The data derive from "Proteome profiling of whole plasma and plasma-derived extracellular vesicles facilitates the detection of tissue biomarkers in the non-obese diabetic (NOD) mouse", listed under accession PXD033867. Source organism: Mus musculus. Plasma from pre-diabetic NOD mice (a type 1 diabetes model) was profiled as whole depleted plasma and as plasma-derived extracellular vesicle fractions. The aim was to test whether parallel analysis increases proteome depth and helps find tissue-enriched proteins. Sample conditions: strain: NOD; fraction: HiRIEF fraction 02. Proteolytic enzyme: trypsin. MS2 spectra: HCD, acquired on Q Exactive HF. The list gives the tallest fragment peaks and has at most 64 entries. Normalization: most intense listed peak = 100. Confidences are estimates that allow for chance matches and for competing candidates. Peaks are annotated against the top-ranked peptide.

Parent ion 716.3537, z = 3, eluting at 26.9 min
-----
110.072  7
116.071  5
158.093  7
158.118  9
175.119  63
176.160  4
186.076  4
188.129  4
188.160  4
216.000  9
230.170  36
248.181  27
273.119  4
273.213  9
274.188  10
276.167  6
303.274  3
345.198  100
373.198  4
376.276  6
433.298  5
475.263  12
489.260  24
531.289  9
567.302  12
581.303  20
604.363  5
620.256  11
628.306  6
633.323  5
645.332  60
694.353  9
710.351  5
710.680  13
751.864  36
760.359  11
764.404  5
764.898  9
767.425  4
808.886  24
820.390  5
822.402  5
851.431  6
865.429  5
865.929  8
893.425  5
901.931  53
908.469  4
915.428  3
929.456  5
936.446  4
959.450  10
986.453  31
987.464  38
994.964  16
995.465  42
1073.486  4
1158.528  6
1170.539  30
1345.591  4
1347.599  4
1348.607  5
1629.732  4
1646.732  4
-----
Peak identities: y1-NH3+ (158.093), y1+ (175.119), whole tag (230.170), y2-NH3+ (273.119), b1+ (345.198), b4++ (489.260), y4+ (531.289), b6++ (581.303), b3+ (620.256), y5-NH3+ (628.306), internal C(cam)N(deam)K(tmt) (633.323), y5+ (645.332), b8++ (694.353), precursor-H2O+++ (710.351), precursor-NH3+++ (710.680), b9++ (751.864), y6+ (760.359), y11++ (764.404), b10++ (808.886), b11++ (865.429), b11++ isotope (865.929), y13-NH3++ (893.425), y13++ (901.931), b12++ (929.456), y8+ (986.453), y8+ isotope (987.464), y9+ (1073.486), y10+ (1170.539)
Peptide call: (tmt)-DC(cam)N(deam)K(tmt)PSPEDNIQDR
Confidence: 0.99
Modifications: a TMT 6/10/11-plex tag on the N-terminus, carbamidomethylation on C2, deamidation on N3 and a TMT 6/10/11-plex tag on K4
Chemical formula: C82[13C]8H145N23[15N]2O33S
Error: +1.2 ppm
Intensity explained: 69%
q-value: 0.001
Protein: Ceruloplasmin (Cp, Q61147)
Precursor neutral mass: 2146.039 Da